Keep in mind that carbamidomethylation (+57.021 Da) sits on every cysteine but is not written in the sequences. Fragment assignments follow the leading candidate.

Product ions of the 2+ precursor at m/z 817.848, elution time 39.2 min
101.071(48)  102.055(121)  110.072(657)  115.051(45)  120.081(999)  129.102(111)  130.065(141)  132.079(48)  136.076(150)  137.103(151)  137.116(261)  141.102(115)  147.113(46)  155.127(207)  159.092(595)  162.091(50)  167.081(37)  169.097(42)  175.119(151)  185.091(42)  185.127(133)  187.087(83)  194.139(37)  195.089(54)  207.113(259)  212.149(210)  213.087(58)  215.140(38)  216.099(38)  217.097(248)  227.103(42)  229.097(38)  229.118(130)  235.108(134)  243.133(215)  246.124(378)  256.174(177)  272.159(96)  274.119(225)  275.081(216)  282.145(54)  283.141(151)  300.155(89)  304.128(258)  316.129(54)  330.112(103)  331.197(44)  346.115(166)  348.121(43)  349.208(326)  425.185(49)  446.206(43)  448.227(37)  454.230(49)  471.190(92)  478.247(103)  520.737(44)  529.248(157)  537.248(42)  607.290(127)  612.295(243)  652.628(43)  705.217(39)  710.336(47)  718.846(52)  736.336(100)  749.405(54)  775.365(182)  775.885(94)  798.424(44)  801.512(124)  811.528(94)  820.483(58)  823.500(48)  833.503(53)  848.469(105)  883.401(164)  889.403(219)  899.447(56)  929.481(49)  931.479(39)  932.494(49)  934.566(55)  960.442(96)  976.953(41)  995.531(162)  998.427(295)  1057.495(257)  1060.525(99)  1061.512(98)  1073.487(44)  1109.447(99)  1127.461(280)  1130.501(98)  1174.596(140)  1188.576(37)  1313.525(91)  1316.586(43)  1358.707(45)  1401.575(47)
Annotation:
155.127	y1+ +K(+8)
212.149	y2+ +G
349.208	y3+ +H
478.247	y4+ +E
607.290	y5+ +E
736.336	y6+ +E
883.401	y7+ +F
998.427	y8+ +D
1127.461	y9+ +E
235.108	b2+ +FS
137.116	y1-H2O+
194.139	y2-H2O+
331.197	y3-H2O+
1109.447	y9-H2O+
217.097	b2-H2O+
304.128	b3-H2O+
207.113	a2+
102.055	imm(E)
110.072	imm(H)
120.081	imm(F)
159.092	imm(W)
Putative peptide: FSSWEDFEEEHGK(+8)
Match confidence: high
Molecular formula: C67[13C]6H95N15[15N]2O26
Theoretical neutral mass: 1633.6776 Da
Explained intensity: 43%
Backbone bonds with an ion: 10 of 12
Source protein: Chromodomain-helicase-DNA-binding protein 1 (CHD1, O14646)
Protein positions: 665-677
Species: Homo sapiens
Neutral mass: 1633.681 Da
Order not shown by the fragments: F1-S2, S3-W4

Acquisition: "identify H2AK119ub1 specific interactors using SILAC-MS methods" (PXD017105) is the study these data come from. The sample under study is from Homo sapiens. Recorded for this sample: strain: HEK293T; material: nuclear extract pull-down; extract: mononucleosome pull-down, in-gel digest; bait: H2AK119ub1 mononucleosome and unmodified H2A mononucleosome mixed. The proteins underwent trypsin digestion. Peptides were fragmented with HCD and the spectra were recorded on Q Exactive.